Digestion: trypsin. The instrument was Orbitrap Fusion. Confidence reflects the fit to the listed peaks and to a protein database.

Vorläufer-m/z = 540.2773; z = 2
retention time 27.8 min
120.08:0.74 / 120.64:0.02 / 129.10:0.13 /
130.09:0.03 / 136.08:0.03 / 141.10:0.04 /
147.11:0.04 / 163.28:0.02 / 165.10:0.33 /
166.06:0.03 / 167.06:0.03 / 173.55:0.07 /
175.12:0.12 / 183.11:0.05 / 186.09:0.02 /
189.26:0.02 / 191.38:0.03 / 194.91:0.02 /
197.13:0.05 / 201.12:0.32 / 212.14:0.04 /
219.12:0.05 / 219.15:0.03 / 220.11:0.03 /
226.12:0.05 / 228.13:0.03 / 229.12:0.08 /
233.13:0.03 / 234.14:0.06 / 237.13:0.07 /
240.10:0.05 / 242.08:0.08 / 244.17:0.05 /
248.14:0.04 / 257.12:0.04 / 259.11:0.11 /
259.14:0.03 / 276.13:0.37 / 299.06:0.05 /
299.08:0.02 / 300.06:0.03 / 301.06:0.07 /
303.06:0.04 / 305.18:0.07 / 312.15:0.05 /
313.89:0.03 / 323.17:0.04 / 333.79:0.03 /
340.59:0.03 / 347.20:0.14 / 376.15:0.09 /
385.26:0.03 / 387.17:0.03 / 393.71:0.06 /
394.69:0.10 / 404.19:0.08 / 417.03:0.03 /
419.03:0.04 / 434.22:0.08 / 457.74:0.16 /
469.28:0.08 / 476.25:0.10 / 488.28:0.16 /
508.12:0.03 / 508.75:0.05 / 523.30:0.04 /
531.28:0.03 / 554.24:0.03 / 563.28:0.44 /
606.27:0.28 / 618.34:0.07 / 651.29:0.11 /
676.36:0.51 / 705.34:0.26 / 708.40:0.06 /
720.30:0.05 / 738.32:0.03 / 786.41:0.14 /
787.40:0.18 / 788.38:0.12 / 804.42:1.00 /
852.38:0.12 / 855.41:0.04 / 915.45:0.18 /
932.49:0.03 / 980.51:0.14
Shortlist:
1. FQQLSEATR [0.99]
Chemical formula: C46H74N14O16
Monoisotopic mass: 1078.5407 Da
Precursor error: -0.6 ppm
Backbone bonds with an ion: 7 of 8
Measured neutral mass: 1078.540 Da
Residues whose order the peaks leave open: A7-T8
Fragment ions: y(1) +R = 175.12, y(3) +AT = 347.20, y(4) +E = 476.25, y(5) +S = 563.28, y(6) +L = 676.36, y(7) +Q = 804.42, y(8) +Q = 932.49, b(2) +FQ = 276.13, b(3) +Q = 404.19, y(2)-NH3 = 259.14, y(7)-H2O = 786.41, y(7)-NH3 = 787.40, y(7)-H2O²⁺ = 393.71, y(8)-NH3 = 915.45, y(8)-H2O²⁺ = 457.74, b(2)-NH3 = 259.11, b(3)-NH3 = 387.17, a(2) = 248.14, int LS-H2O = 183.11, int LS = 201.12, int QQ = 257.12, immonium F = 120.08
Likely interfering peptide: DLM(ox)VGDEASK, 2+, precursor 540.75. Ions: y(1) = 147.11, b(2) = 229.12, y(2) = 234.14, y(3) = 305.18, b(3) = 376.15, y(4) = 434.22, y(6) = 606.27, y(7) = 705.34, y(8) = 852.38